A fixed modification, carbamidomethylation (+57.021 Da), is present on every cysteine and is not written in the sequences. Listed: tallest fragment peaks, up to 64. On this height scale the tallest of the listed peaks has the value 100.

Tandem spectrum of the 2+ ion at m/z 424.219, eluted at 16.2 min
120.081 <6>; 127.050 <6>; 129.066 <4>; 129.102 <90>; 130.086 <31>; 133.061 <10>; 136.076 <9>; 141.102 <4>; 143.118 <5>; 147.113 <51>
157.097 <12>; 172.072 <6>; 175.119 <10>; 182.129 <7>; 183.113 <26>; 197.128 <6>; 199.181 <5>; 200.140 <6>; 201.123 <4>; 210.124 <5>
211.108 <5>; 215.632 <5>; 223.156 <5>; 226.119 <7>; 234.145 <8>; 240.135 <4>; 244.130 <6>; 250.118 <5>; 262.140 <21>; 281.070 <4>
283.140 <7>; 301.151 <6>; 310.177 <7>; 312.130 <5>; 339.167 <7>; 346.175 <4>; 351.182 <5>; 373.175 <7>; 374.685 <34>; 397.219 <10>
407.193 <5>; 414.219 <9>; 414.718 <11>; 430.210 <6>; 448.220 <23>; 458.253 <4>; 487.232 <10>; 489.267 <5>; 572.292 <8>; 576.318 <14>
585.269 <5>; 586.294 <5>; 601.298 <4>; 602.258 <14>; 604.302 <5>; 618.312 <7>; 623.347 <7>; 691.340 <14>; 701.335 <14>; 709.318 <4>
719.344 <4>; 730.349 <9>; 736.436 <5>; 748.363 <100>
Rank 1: VGDKWDK
Certainty: 99%
Formula: C38H58N10O12; Calculated mass: 846.4236 Da; Cleavages seen: 6 of 6; Source protein: Fibronectin (fn1b, A0A8C4NUH6); Location: 465-471; Order not fixed by the main ion series: none
Peaks accounted for: y1 (147.113), y2 (262.140), y3 (448.220), y4 (576.318), y5 (691.340), y5²⁺ (346.175), y6 (748.363), y6²⁺ (374.685), b2 (157.097), b5 (586.294), y1-NH3 (130.086), y3-H2O (430.210), y6-H2O (730.349), a2 (129.102), a3 (244.130), int GDK (301.151), int GDKW (487.232)

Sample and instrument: The biological source of the sample is Dicentrarchus labrax. Sample conditions: material: blood serum. Proteins were subjected to digestion with trypsin. Data were collected on Orbitrap Exploris 480.